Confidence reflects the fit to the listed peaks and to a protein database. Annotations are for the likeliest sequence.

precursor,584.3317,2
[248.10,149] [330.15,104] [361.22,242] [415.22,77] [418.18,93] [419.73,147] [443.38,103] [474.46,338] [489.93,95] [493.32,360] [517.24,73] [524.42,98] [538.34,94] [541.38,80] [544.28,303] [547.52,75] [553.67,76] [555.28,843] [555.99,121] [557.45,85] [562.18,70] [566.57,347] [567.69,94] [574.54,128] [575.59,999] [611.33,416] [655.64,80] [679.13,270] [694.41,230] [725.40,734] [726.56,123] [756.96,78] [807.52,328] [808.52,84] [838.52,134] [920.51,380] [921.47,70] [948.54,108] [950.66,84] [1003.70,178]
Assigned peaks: 248.10 is y2 +TK; 361.22 is y3 +L; 474.46 is y4 +I; 611.33 is y5 +H; 725.40 is y6 +N; 838.52 is y7 +L; 419.73 is y7(2+); 493.32 is y8(2+) +F; 330.15 is b3 +[Gln->pyro-Glu]-QAF; 443.38 is b4 +L; 557.45 is b5 +N; 694.41 is b6 +H; 807.52 is b7 +I; 920.51 is b8 +L; 415.22 is a4; 575.59 is parent-H2O(2+); 726.56 is y6 13C; 808.52 is b7 13C; 921.47 is b8 13C
Leading candidate: [Gln->pyro-Glu]-QAFLNHILTK 0.99
Modifications: cyclisation to pyroglutamate on the N-terminus
Formula: C55H86N14O14
Precursor mass error: +3.5 ppm
Bonds covered: 7 of 9
Protein match: Large ribosomal subunit protein bL35 (rpmI, A0A1E7YX26)
Protein positions: 26-35
Species: Acidithiobacillus caldus

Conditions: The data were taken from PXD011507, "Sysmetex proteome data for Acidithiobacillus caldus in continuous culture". Sample species: Acidithiobacillus caldus. Reference proteome of the acidophilic sulfur-oxidising bacterium Acidithiobacillus caldus grown axenically in continuous culture, part of a biomining project studying planktonic and biofilm cells of single and mixed acidophile cultures on chalcopyrite. Acetone-precipitated proteins dissolved in urea/thiourea, reduced with DTT, alkylated with iodoacetamide, digested with LysC then trypsin, desalted on STAGE tips; nano-LC with a 180 min gradient, Orbitrap MS/MS, positive mode, data-dependent acquisition. Sample details: strain: DSM 8584; genome: GCF_000175575.2; setting: axenic continuous culture, 38 °C; medium: Mackintosh basal salt medium with 5 mM potassium tetrathionate, pH 2.0. Proteolysis: trypsin. The spectra come from LTQ Orbitrap Elite, and fragmentation was by CID. Expect fragment mass errors of up to 0.5 m/z.